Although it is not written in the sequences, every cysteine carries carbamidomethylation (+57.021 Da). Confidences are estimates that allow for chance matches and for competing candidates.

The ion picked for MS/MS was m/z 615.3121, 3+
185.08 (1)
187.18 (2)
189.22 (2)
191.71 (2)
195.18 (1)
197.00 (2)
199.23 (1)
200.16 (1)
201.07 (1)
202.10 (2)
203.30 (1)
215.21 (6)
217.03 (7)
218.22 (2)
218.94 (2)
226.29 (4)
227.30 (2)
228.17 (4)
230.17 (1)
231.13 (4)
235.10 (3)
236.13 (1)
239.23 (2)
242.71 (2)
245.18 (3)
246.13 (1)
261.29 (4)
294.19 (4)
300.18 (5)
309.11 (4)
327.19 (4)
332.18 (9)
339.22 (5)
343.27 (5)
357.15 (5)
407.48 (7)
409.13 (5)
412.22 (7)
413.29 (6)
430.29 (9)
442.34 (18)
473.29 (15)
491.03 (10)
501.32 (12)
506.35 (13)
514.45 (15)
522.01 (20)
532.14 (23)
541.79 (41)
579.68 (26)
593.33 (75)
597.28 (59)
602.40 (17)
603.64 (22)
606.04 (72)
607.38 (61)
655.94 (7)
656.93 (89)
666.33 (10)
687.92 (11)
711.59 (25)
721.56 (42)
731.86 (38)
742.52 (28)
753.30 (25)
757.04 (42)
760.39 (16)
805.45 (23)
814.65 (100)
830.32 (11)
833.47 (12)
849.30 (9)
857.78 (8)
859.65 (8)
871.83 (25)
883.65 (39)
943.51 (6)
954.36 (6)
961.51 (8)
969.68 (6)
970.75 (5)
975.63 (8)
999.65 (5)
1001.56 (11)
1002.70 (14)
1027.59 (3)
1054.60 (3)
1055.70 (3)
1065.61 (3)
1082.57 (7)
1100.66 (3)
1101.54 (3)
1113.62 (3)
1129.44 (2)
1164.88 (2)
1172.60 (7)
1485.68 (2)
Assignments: {"y4": 473.29, "y5": 602.40, "y8": 883.65, "y8^2": 442.34, "y9^2": 506.35, "y10": 1082.57, "y10^2": 541.79, "y11^2": 607.38, "y12^2": 656.93, "y13^2": 721.56, "y14^2": 757.04, "y15^2": 814.65, "y16^2": 871.83, "b2": 217.03, "b3": 332.18, "b5": 532.14, "b8": 833.47, "b9": 961.51, "b11": 1129.44, "y10-17": 1065.61, "b9-18": 943.51, "y15-18^2 or a8": 805.45}
Proposed peptides:
* TDDAEVMAKPAIEGIQR: very high, 99%
Mods: none; Precursor error: -0.0 ppm; Explained intensity: 46%; Bonds covered: 12 of 16; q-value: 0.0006; Neutral mass: 1842.914 Da; Order not shown by the fragments: P10-A11, G14-R17

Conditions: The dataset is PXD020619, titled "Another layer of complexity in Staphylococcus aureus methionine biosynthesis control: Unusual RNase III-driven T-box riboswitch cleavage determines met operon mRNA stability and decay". Sample: Staphylococcus aureus subsp. aureus str. Newman. Conditions of this sample: strain: Newman; material: cells; medium: chemically defined medium without methionine; treatment: methionine addition after methionine deprivation; dose: 10 mM methionine. Protein cleavage by trypsin. Fragment m/z values are accurate only to about 0.5.